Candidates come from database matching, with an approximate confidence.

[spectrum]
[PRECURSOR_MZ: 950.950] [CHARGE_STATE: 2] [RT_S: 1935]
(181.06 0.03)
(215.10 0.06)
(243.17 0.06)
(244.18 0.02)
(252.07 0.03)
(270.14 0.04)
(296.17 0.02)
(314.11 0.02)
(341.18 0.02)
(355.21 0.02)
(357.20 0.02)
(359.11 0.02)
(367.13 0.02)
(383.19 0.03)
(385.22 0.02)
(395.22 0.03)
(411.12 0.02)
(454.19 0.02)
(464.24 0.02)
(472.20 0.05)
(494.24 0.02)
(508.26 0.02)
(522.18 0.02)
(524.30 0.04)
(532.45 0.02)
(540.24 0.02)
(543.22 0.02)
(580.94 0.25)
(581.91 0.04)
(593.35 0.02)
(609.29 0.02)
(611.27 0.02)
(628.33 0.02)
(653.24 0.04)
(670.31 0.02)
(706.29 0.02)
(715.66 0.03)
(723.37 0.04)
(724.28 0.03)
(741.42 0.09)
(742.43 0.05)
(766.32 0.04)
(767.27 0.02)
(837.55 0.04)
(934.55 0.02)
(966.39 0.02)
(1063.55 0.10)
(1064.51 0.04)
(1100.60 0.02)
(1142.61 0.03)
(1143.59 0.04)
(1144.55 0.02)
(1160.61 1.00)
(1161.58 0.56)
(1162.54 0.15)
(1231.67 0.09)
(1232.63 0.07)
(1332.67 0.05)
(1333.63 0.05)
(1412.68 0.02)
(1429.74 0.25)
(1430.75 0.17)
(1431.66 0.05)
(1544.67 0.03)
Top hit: LENDPTAPPEALEEYGR
Probability correct: 99%
Modifications: none
Molecular formula: C82H125N21O31
Theoretical neutral mass: 1899.8850 Da
Intensity explained: 77%
Bond coverage: 12 of 16
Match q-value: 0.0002
Observed mass: 1899.885 Da
Residues the ladder does not order: L1-E2, L12-E13, Y15-R17
Peak assignments:
395.22: y3 +YGR
524.30: y4 +E
766.32: y6 +LE
837.55: y7 +A
966.39: y8 +E
1063.55: y9 +P
1160.61: y10 +P
580.94: y10²⁺
1231.67: y11 +A
1332.67: y12 +T
1429.74: y13 +P
1544.67: y14 +D
243.17: b2 +LE
357.20: b3 +N
472.20: b4 +D
670.31: b6 +PT
741.42: b7 +A
1064.51: b10 +PPE
1142.61: y10-H2O
1143.59: y10-NH3
454.19: b4-H2O
723.37: b7-H2O
742.43: b7 iso1
767.27: y6 iso1
1144.55: y10-NH3 iso1
1161.58: y10 iso1
1232.63: y11 iso1
1333.63: y12 iso1
1430.75: y13 iso1

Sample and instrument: Digested with trypsin. Mass spectrometer Orbitrap Fusion Lumos, fragmentation HCD. Expect fragment mass errors of up to 0.5 m/z.